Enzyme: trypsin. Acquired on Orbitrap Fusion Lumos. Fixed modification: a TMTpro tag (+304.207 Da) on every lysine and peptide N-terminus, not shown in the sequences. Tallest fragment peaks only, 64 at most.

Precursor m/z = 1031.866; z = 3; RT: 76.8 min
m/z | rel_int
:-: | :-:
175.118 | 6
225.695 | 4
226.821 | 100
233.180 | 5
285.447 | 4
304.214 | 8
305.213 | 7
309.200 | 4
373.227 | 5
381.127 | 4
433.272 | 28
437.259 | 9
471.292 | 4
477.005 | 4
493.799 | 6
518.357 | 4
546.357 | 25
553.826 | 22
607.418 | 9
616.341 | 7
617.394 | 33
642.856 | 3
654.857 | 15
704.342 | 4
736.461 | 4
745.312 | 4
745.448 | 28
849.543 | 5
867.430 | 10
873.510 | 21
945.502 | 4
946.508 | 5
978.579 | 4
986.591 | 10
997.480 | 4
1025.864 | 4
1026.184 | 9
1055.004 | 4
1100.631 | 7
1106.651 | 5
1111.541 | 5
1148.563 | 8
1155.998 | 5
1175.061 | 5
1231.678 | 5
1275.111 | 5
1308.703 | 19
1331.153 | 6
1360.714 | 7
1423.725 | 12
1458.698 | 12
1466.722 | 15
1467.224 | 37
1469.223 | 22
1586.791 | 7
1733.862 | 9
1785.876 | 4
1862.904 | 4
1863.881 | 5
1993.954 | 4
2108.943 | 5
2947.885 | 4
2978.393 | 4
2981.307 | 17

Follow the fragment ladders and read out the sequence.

Precursor (3+) at m/z 1031.866: neutral mass 3092.576 Da.

y ladder from the C-terminus, baseline water + proton = 19.018:
y1 175.118: +156.100 = R
y2 607.418: +432.300 = K(+304.21)
y3 736.461: +129.043 = E
y4 849.543: +113.082 = L/I
y5 978.579: +129.036 = E
y6 1106.651: +128.072 = Q
y8 1308.703: +202.052 = a gap that could be D + S
y9 1423.725: +115.022 = D
y10 1586.791: +163.066 = Y
y11 1733.862: +147.071 = F
y12 1862.904: +129.042 = E
y13 1993.954: +131.050 = M
From the end of the y ladder to the whole peptide (MH+): 1099.63 = residues left unassigned

b ions in order from the N-terminus, measured from a proton (1.007):
b1 433.272: +432.265 = Q with the terminal +304.21
b2 546.357: +113.085 = L/I
b3 617.394: +71.037 = A
b4 745.448: +128.054 = Q
b5 873.510: +128.062 = Q
b6 986.591: +113.081 = L/I
b7 1100.631: +114.040 = N
b8 1231.678: +131.047 = M
b9 1360.714: +129.036 = E
b? 1785.876: +425.162 = residues left unassigned

Partial sequence: QLAQQLNMEFYD[gap 202.052]QELEKR. L stands for leucine or isoleucine, which have the same mass.

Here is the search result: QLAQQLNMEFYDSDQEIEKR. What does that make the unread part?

- SD: calculated 202.059, observed 202.052
Total: 3092.573 Da calculated, 3092.576 Da from the precursor.

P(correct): 99%
Matched peaks: b3 617.394 | b1 433.272 | b4 745.448 | b2 546.357 | y6^2 553.826 | b5 873.510 | y8 1308.703 | y8^2 654.857 | y9 1423.725 | b6 986.591 | y11^2 867.430 | y2 607.418 | y11 1733.862 | p-NH3^3 1026.184 | y2^2 304.214 | b9 1360.714 | y10 1586.791 | tag ion 305.213 | b7 1100.631 | y1 175.118 | y19^2 1331.153 | y4 849.543 | y6 1106.651 | y16^2 1175.061 | b8 1231.678 | a2 518.357 | p-H2O^3 1025.864 | b12 1785.876 | y12 1862.904 | y3 736.461 | y5 978.579 | y13 1993.954 | y13^2 997.480